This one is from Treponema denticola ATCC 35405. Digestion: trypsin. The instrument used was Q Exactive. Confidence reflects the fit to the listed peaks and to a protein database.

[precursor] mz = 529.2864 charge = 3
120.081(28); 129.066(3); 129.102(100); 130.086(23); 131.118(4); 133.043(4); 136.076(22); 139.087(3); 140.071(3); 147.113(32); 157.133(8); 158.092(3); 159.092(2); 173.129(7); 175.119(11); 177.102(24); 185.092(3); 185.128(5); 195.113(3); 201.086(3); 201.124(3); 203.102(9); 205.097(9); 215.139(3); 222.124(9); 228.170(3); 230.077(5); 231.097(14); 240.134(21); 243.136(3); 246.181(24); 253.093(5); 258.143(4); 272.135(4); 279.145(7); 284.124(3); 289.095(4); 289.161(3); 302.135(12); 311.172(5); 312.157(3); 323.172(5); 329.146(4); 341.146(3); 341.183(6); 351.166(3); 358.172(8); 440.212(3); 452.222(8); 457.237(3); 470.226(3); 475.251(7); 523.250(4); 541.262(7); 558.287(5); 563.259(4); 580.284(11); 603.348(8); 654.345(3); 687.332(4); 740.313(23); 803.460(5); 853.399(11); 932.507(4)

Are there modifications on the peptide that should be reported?
Yep: cyclisation to pyroglutamate on the N-terminus.

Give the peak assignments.
| m/z | ion |
|---|---|
| 129.102 | y1-H2O |
| 147.113 | y1 |
| 246.181 | y2 |
| 130.086 | y1-NH3 |
| 240.134 | b2 |
| 302.135 | int. TEA |
| 853.399 | b8-NH3 |
| 222.124 | b2-H2O |
| 358.172 | int. KND |
| 603.348 | y5 |
| 475.251 | y4 |
| 541.262 | b5 |
| 341.183 | b3 |
| 803.460 | y7 |
| 323.172 | b3-H2O |
| 932.507 | y8 |
| 523.250 | b5-H2O |
| 329.146 | int. NDV |
| 470.226 | b4 |
| 228.170 | y2-H2O |
| 654.345 | b6 |
| 457.237 | y4-H2O |
| 284.124 | int. TEA-H2O |

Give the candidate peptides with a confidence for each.
  (pyro)-QKTEAIESIKNDVK, probability 99%

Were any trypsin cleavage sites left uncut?
The peptide has 2, after K2 and K10.

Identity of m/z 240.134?
The ion b2 accounts for m/z 240.134: the first 2 residues (QK), charge 1+.

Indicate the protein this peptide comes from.
Large ribosomal subunit protein uL10 (rplJ, Q73JJ5), residues 11 to 24.

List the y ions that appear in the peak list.
y1, y2, y4, y5, y7 and y8.